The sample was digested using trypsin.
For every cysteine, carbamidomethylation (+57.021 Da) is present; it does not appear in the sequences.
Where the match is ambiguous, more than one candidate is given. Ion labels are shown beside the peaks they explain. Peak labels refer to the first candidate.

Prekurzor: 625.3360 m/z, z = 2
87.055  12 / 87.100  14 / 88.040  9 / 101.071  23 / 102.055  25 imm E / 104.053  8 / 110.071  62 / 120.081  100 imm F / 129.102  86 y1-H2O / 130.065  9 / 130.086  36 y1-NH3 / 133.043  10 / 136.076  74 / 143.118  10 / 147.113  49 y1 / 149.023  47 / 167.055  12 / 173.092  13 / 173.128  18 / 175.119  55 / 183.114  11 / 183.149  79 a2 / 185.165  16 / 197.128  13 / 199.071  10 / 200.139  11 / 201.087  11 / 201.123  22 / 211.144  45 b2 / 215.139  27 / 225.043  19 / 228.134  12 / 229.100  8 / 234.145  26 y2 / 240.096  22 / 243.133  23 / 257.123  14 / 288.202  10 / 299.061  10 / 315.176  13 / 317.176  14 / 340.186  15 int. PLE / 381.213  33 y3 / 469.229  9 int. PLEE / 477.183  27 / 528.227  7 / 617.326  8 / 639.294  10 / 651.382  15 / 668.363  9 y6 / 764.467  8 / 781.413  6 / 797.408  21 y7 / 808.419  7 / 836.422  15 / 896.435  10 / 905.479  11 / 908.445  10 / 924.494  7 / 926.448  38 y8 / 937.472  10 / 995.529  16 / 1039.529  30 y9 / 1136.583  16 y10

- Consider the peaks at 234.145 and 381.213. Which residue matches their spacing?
  For a gap of 147.068, the match is phenylalanine (F), with residue mass 147.068.

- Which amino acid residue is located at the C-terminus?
  Residue: lysine (K).

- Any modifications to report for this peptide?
  Nope.

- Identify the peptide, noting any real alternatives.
  LPLEESTVFSK
Certainty: firm

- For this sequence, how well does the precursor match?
  Theoretical m/z 625.3374; mass error -2.2 ppm.

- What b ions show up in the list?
  b2.

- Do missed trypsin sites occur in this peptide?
  None.